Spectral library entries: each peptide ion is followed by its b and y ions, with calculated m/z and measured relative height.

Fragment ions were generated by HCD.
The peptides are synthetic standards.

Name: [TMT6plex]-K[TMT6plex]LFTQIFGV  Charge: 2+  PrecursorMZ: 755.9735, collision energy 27
175.11	1	y2
322.18	7	y3
435.26	2	y4
474.82	3	b4++
538.85	35	b5++
587.43	3	b1
595.39	100	b6++
668.92	88	b7++
697.43	36	b8++
700.51	1	b2
847.58	2	b3
948.63	2	b4
1076.69	4	b5
1189.77	4	b6

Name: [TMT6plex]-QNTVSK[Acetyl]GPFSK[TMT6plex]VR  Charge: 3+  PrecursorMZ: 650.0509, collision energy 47
120.08	32	immonium F
175.12	100	y1
274.19	7	y2
358.23	50	b1
472.27	49	b2
481.80	7	y6++
510.31	4	y7++
573.32	57	b3
638.88	4	y9++
672.39	28	b4
718.48	7	y4
759.42	19	b5
962.60	10	y6
986.55	9	b7
1019.62	18	y7
1189.73	5	y8
1276.76	12	y9
1375.83	5	y10

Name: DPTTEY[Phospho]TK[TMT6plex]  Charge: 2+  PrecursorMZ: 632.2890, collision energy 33
213.09	40	b2
314.13	61	b3
376.28	72	y1
415.18	10	b4
425.20	10	y4++
475.73	38	y5++
477.32	97	y2
526.25	10	y6++
544.22	10	b5
574.78	44	y7++
720.35	100	y3
787.25	7	b6
849.40	51	y4
950.44	82	y5
1051.49	33	y6

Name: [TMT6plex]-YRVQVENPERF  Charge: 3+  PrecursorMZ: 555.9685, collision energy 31
502.79	33	b6++
548.28	33	y4
559.81	100	b7++
662.33	33	y5
672.86	50	b9++
791.37	17	y6

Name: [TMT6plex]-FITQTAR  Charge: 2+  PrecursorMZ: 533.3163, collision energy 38
175.12	100	y1
246.16	10	y2
347.20	6	y3
377.24	44	b1
475.26	5	y4
490.32	36	b2
576.31	19	y5
591.37	28	b3
689.39	26	y6
719.43	36	b4
820.48	21	b5
891.51	14	b6

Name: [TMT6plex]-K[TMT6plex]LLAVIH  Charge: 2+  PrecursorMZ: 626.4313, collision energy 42
156.08	100	y1
269.16	17	y2
368.23	1	y3
442.82	91	b4++
492.35	30	b5++
548.90	3	b6++
587.43	20	b1
700.51	15	b2
813.60	25	b3
884.63	41	b4
983.70	19	b5
1096.79	3	b6

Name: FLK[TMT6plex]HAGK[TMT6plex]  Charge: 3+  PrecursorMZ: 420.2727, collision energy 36
261.16	4	b2
309.71	2	b3++
321.20	25	y4++
376.28	16	y1
378.24	4	b4++
413.76	4	b5++
433.30	97	y2
499.83	22	y5++
504.33	100	y3
556.37	2	y6++
618.42	28	b3
641.39	18	y4
755.48	2	b4
826.51	1	b5

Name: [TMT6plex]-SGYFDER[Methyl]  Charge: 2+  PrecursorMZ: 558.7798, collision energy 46
189.13	65	y1
317.20	11	b1
318.18	100	y2
374.22	19	b2
433.20	2	y3
537.29	21	b3
580.27	1	y4
684.36	4	b4
799.38	10	b5

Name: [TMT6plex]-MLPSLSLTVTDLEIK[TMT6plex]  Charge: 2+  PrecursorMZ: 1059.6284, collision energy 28
361.21	29	b1
376.28	29	y1
474.29	100	b2
489.36	19	y2
571.35	2	b3
618.40	7	y3
658.38	5	b4
731.49	28	y4
771.46	13	b5
822.98	7	y13++
846.51	4	y5
858.50	7	b6
879.53	9	y14++
947.56	12	y6
971.58	9	b7
1046.63	7	y7
1072.63	5	b8
1147.68	7	y8
1171.70	4	b9
1260.76	2	y9
1272.74	2	b10
1347.79	6	y10
1387.77	10	b11
1629.90	3	b13
1644.96	15	y13
1758.05	1	y14

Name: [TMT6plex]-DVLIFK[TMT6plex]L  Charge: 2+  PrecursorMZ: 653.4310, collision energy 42
345.20	100	b1
444.27	70	b2
489.36	24	y2
557.35	98	b3
587.88	5	b6++
636.43	43	y3
670.43	48	b4
749.51	21	y4
817.50	13	b5
862.60	10	y5
961.66	5	y6

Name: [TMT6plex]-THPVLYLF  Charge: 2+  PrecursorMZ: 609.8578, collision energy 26
166.09	2	y1
279.17	11	y2
332.70	22	b4++
389.24	82	b5++
442.23	2	y3
468.28	11	b2
470.78	100	b6++
527.32	22	b7++
555.32	2	y4
664.40	13	b4
751.44	2	y6
777.48	13	b5
940.55	12	b6
1053.63	1	b7

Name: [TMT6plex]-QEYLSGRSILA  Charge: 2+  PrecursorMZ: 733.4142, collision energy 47
203.14	14	y2
358.23	60	b1
487.27	100	b2
532.29	12	b7++
554.80	2	y10++
559.36	4	y5
575.81	4	b8++
616.38	7	y6
632.35	4	b9++
650.33	76	b3
703.41	8	y7
763.42	39	b4
816.49	6	y8
850.45	16	b5
907.47	10	b6
979.56	11	y9
1108.60	5	y10

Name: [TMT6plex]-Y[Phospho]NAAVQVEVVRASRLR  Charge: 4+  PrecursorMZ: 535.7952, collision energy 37
175.12	12	y1
288.20	2	y2
319.54	4	y8+++
395.58	8	y10+++
429.28	3	y7++
438.27	9	y11+++
471.29	10	y12+++
473.20	4	b1
478.81	13	y8++
494.97	2	y13+++
543.33	36	y9++
587.24	50	b2
592.86	71	y10++
602.37	3	y5
656.89	91	y11++
658.28	94	b3
706.43	47	y12++
729.32	100	b4
741.95	6	y13++
828.39	21	b5
956.44	6	b6